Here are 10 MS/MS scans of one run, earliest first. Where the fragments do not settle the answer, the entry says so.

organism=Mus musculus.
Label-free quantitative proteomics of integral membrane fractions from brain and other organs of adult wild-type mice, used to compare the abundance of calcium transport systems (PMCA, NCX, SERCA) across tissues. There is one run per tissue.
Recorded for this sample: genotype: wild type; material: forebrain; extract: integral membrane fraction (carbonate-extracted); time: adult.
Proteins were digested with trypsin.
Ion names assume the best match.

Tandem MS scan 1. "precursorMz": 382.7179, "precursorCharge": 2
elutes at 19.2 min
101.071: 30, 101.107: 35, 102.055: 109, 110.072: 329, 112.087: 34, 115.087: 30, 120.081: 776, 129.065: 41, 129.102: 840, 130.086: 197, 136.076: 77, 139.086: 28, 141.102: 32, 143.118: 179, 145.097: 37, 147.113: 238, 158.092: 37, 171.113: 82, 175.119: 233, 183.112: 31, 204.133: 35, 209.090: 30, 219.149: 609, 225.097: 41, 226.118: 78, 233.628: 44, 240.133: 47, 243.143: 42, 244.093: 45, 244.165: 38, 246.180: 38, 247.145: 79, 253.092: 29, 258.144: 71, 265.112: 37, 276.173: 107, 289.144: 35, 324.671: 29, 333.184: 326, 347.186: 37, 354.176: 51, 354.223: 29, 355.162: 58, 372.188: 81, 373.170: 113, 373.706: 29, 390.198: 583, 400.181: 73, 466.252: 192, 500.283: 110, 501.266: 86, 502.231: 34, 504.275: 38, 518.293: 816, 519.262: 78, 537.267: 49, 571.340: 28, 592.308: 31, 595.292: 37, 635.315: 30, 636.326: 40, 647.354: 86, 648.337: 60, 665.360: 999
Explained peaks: 147.113 (y1 +K), 204.133 (y2 +G), 518.293 (y6), 247.145 (b2 +FV), 504.275 (b5 +GLS), 129.102 (y1-H2O), 130.086 (y1-NH3), 243.143 (y3-H2O), 500.283 (y6-H2O), 501.266 (y6-NH3), 219.149 (a2), 276.173 (a3), 373.706 (precursor-H2O^2), 240.133 (internal-GLS-H2O), 258.144 (internal-GLS), 101.107 (immonium K), 120.081 (immonium F)
Ranking:
1) FVGLSGGK: less likely
2) VFGLSGGK: less likely
Neutral mass: 763.421 Da

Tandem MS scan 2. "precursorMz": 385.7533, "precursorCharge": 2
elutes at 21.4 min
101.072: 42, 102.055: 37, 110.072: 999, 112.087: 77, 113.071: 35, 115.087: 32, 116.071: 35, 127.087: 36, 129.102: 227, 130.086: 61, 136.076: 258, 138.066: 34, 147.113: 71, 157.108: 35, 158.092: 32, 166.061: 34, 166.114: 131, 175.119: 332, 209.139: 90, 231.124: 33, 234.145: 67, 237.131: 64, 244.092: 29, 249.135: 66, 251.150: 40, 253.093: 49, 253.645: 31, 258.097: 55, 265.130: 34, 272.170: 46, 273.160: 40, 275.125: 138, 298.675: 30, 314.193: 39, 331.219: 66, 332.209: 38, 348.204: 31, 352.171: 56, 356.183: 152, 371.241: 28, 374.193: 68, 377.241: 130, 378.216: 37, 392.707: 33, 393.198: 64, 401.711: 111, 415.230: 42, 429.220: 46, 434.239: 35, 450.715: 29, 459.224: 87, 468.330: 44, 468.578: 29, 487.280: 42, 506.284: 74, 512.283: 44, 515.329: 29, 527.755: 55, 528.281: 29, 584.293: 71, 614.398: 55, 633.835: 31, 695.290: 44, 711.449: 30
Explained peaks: no ion series assigned
Ranking: not identified
Neutral mass: 769.492 Da

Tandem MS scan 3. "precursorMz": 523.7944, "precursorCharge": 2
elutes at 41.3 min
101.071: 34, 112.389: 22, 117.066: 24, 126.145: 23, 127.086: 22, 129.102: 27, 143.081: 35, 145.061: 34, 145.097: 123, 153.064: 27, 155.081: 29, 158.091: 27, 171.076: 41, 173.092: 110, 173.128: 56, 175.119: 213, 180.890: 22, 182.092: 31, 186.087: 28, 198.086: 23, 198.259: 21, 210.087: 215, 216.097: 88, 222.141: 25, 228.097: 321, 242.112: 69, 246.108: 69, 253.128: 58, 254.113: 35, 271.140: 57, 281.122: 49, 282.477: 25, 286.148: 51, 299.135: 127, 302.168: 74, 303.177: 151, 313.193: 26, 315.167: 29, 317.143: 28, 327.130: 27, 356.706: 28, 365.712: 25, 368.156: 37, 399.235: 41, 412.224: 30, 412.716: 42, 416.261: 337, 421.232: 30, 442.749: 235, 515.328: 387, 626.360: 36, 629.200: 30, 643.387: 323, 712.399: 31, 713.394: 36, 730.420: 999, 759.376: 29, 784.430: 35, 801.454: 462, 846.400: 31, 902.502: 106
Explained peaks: no ion series assigned
Ranking: no reliable match
Neutral mass: 1045.574 Da
Seems to contain ions of: GSTASQVLQR/2 at m/z 523.78, with 145.061 (b2), 175.119 (y1), 246.108 (b3), 303.177 (y2), 317.143 (b4), 416.261 (y3), 515.328 (y4), 643.387 (y5), 730.420 (y6), 801.454 (y7), 902.502 (y8)

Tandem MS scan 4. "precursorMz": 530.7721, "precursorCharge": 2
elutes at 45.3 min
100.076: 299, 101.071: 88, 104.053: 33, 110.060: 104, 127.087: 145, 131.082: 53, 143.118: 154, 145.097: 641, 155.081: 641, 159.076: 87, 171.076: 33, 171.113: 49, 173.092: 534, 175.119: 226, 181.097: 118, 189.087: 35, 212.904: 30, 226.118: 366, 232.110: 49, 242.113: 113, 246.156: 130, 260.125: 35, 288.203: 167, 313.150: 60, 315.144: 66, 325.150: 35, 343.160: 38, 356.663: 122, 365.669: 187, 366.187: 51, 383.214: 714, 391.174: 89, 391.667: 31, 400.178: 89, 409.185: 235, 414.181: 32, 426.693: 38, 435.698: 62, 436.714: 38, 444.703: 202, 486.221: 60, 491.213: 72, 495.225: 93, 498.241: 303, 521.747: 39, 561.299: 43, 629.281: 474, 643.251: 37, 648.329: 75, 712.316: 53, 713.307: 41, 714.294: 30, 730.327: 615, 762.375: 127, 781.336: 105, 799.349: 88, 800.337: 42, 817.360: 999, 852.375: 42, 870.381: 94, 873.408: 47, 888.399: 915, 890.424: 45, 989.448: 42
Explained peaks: 175.119 (y1 +R), 288.203 (y2 +L), 561.299 (y5 +ASD), 648.329 (y6 +S), 762.375 (y7 +N), 890.424 (y8 +Q), 171.113 (b2 +GL), 873.408 (y8-NH3), 436.714 (y8-H2O^2), 143.118 (a2), 101.071 (immonium Q)
Ranking:
1) GLQNSASDLR: highly likely
Matched intensity: 10%
Neutral mass: 1059.530 Da

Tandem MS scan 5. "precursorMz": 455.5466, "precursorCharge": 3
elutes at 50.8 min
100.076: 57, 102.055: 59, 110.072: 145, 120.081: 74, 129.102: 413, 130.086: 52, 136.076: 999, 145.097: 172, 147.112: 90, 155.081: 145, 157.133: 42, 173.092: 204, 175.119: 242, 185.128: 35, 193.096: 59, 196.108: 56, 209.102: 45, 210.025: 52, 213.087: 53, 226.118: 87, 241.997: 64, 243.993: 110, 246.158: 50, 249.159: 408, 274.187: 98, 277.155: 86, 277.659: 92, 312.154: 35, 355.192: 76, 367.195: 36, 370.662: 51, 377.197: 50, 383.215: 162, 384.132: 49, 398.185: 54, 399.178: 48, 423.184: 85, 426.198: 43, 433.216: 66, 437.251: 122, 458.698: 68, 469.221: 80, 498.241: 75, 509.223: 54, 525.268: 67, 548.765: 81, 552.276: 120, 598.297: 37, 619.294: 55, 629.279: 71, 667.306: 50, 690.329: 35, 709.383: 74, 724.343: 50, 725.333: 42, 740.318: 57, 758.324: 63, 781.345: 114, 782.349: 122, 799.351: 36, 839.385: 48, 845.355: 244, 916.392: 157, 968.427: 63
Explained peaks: no ion series assigned
Ranking: unidentified
Neutral mass: 1363.618 Da
Seems to contain ions of: LM(+15.99)HAIGGDDYVR/3 at m/z 454.89, with 175.119 (y1), 274.187 (y2), 398.185 (b3), 437.251 (y3), 469.221 (b4), 552.276 (y4), 667.306 (y5), 781.345 (y7)

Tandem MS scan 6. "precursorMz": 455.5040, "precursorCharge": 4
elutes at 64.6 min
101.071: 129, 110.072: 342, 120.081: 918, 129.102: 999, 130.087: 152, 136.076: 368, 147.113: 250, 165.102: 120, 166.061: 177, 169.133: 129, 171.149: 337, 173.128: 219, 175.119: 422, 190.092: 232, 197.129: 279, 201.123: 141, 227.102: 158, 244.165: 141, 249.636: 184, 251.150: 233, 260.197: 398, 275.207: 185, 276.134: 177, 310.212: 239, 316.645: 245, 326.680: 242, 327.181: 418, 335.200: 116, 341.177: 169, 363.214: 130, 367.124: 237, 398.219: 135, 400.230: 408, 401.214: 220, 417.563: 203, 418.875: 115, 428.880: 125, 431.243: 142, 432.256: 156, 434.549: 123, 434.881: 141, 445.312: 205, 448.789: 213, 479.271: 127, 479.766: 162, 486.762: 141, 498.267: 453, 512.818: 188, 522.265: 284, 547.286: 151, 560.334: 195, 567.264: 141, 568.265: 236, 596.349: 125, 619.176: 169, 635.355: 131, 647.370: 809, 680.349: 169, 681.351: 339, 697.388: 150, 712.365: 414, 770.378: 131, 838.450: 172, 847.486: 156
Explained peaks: no ion series assigned
Ranking: no peptide assigned
Neutral mass: 1817.987 Da

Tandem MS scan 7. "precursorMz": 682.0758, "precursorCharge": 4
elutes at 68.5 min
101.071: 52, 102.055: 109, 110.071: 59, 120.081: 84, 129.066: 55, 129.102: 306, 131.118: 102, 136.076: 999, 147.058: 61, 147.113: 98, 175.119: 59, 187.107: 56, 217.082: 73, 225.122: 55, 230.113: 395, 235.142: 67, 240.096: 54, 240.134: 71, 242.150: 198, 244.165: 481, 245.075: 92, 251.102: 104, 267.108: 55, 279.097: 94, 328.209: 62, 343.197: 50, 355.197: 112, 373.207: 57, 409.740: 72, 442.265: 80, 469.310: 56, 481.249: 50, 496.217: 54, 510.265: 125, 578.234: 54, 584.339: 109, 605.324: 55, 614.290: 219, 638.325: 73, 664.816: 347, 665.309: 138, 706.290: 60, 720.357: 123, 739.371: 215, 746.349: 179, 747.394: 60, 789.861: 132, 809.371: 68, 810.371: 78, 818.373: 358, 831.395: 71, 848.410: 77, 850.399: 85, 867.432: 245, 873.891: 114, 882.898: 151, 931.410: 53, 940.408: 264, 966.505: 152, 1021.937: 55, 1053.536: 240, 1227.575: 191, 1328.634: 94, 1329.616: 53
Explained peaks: no ion series assigned
Ranking: no peptide assigned
Neutral mass: 2724.274 Da

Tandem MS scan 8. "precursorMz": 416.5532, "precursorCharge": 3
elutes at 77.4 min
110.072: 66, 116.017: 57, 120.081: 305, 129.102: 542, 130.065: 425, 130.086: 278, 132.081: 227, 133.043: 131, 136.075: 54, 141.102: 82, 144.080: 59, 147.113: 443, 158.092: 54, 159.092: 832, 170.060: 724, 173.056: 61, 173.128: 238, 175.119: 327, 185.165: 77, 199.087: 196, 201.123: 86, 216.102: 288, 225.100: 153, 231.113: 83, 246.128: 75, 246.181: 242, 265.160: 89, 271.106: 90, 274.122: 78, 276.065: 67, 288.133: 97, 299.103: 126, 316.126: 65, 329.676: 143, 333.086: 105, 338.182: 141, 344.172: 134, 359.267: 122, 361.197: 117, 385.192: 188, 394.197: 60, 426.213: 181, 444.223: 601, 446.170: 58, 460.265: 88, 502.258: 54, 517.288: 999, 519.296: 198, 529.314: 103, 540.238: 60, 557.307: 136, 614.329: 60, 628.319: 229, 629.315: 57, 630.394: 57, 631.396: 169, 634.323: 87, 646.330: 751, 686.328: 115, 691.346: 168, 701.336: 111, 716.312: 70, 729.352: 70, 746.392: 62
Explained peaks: no ion series assigned
Ranking: no reliable match
Neutral mass: 1246.638 Da

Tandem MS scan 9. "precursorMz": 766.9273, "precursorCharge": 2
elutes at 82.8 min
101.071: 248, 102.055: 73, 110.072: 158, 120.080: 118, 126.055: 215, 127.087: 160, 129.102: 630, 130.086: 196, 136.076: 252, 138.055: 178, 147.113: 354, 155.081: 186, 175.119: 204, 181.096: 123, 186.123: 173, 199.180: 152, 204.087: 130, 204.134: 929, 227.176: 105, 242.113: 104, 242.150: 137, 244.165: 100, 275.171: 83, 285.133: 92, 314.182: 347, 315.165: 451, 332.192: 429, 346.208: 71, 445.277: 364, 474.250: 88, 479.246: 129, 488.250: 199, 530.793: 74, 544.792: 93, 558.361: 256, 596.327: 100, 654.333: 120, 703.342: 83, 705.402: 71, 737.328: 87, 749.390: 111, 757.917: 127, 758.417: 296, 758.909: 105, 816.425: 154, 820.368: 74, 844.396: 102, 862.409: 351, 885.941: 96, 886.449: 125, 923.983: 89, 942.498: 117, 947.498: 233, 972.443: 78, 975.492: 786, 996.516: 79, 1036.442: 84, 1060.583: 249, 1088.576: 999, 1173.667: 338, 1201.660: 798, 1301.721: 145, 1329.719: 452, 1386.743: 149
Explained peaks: no ion series assigned
Ranking: no peptide assigned
Neutral mass: 1531.840 Da

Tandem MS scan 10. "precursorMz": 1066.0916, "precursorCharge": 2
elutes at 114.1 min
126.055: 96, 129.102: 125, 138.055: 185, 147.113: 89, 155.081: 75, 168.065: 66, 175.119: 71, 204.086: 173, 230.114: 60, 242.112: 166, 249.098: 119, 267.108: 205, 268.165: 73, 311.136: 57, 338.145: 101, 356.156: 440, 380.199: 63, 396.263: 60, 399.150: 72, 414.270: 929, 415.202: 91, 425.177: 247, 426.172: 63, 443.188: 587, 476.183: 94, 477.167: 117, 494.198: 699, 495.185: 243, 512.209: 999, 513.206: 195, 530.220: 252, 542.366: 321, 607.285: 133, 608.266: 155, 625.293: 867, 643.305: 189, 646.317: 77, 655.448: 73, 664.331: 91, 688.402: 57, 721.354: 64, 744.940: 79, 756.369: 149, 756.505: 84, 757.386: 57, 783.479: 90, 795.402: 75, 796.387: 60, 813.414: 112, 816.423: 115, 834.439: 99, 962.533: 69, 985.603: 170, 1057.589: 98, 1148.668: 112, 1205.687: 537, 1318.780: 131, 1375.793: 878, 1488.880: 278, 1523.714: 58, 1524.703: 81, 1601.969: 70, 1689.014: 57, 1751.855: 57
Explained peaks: no ion series assigned
Ranking: none found
Neutral mass: 2130.169 Da